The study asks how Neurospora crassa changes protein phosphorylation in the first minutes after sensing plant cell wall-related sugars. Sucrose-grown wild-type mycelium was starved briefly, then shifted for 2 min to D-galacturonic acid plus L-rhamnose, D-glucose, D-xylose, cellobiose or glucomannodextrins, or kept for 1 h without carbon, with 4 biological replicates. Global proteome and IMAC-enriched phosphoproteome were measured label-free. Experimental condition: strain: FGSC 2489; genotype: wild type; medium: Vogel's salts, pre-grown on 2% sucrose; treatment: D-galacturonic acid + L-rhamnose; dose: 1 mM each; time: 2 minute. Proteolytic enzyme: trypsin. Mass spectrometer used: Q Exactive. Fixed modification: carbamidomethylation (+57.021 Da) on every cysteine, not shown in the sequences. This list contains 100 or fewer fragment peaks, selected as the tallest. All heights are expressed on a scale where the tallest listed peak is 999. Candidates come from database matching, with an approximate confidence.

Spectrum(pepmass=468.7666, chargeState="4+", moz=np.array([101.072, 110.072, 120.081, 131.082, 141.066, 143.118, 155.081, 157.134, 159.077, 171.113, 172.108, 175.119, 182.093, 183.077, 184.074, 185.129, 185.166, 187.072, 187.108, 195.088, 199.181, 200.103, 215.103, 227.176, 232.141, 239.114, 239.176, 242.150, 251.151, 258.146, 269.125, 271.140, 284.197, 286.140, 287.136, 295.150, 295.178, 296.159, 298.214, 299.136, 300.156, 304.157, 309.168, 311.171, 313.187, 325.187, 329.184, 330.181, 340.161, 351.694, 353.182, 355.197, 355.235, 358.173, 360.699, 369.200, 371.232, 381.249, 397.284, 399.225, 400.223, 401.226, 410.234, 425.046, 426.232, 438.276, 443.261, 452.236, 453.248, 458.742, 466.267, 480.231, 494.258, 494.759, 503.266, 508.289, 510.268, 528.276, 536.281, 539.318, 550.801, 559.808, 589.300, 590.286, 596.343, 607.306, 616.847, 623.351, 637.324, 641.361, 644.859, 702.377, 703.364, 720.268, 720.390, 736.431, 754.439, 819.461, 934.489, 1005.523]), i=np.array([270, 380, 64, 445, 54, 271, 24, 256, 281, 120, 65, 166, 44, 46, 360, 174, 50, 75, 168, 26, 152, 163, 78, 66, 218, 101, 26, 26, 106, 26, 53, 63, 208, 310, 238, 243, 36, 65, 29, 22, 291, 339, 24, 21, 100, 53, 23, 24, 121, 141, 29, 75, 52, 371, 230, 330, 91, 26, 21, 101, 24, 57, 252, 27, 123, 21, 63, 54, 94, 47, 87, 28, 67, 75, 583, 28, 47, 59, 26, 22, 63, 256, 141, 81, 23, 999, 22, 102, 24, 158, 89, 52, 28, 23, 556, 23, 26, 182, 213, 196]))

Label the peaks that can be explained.
175.12 y1, 232.14 y2, 369.20 y3, 607.31 y5, 304.16 y5²⁺, 720.39 y6, 360.70 y6²⁺, 819.46 y7, 410.23 y7²⁺, 934.49 y8, 1005.52 y9, 503.27 y9²⁺, 559.81 y10²⁺, 644.86 y12²⁺, 159.08 b2, 287.14 b3, 358.17 b4, 641.36 b7, 452.24 y4-H2O, 589.30 y5-H2O, 590.29 y5-NH3, 295.15 y5-H2O²⁺, 702.38 y6-H2O, 703.36 y6-NH3, 351.69 y6-H2O²⁺, 401.23 y7-H2O²⁺, 458.74 y8-H2O²⁺, 494.26 y9-H2O²⁺, 550.80 y10-H2O²⁺, 141.07 b2-H2O, 269.13 b3-H2O, 340.16 b4-H2O, 453.25 b5-H2O, 623.35 b7-H2O, 736.43 b8-H2O, 131.08 a2, 143.12 internal LG-CO, 157.13 internal AL-CO, 171.11 internal LG, 172.11 internal AQ-CO, 185.13 internal AL, 187.07 internal AD, 187.11 internal DV-CO, 195.09 internal HG, 199.18 internal LL-CO, 200.10 internal AQ, 215.10 internal DV, 227.18 internal LL, 239.11 internal HT, 251.15 internal LH, 271.14 internal AQA, 284.20 internal LLG, 286.14 internal ADV, 298.21 internal ALL, 300.16 internal LAD, 313.19 internal QAL, 355.24 internal ALLG, 397.28 internal LLGL, 399.23 internal LADV, 101.07 Imm-Q, 110.07 Imm-H, 494.76 y9-H2O²⁺ M+1

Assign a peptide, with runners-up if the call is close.
1) SAQALLGLLADVLHTHGR: 99%

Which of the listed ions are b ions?
b2, b3, b4 and b7.

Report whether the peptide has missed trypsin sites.
There are none.

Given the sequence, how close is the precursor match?
The m/z should be 468.7667 in theory, so the error is -0.2 ppm.

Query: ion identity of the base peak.
The ion at m/z 607.306 is y5, corresponding to the last 5 residues (HTHGR), charge 1+.